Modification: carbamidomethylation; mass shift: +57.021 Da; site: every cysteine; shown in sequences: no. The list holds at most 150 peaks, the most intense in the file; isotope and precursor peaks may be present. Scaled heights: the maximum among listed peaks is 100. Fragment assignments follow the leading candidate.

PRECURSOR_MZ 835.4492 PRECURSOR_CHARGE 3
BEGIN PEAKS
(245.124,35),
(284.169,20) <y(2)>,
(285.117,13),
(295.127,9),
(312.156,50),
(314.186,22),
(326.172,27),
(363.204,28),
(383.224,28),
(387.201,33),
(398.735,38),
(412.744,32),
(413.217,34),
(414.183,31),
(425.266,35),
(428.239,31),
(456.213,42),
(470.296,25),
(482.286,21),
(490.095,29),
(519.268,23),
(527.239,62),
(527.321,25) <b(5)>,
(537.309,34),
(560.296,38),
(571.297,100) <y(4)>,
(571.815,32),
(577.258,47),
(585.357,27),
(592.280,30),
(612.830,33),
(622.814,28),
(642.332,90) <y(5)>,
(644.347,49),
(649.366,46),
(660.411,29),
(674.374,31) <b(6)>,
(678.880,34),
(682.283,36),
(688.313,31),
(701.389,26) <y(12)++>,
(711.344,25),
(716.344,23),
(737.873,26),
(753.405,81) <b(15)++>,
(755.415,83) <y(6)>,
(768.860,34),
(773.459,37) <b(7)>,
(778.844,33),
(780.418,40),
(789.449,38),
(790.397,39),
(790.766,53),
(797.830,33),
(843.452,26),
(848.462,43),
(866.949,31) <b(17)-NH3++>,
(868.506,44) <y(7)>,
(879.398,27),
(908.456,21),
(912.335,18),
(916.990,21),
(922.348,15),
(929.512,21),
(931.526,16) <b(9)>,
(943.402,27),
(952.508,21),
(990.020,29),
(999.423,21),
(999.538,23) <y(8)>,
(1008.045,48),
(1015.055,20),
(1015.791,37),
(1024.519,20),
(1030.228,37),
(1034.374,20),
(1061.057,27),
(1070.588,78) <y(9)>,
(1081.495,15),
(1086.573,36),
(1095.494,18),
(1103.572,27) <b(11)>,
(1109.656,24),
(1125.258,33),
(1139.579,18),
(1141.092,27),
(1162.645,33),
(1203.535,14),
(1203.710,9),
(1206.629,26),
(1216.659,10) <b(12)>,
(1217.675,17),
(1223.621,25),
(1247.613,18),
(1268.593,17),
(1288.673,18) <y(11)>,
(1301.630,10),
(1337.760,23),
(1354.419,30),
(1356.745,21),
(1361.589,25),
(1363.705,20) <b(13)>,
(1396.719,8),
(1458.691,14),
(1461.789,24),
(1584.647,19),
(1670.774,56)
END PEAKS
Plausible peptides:
  KVEAVFVGTGDLFAAMLLAWTHK [almost certain]
Mods: none
Calculated monoisotopic mass: 2503.3297 Da
Precursor error: -1.6 ppm
Bond coverage: 14 of 22
Source protein: Pyridoxal kinase (Pdxk, Q8K183)
Organism: Mus musculus
Order taken from the database: K1-V5, G8-T9, G10-D11, W20-T21, H22-K23

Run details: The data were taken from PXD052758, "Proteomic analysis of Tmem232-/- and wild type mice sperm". Species: Mus musculus. Sample conditions: material: sperm from caudal epididymis; time: 8 weeks old; multiplexed genotypes: Tmem232 knockout and wild type. The peptides come from proteins digested with trypsin. Instrument: timsTOF Pro. Fragments with a clear isotope pattern were recalculated as singly charged ions.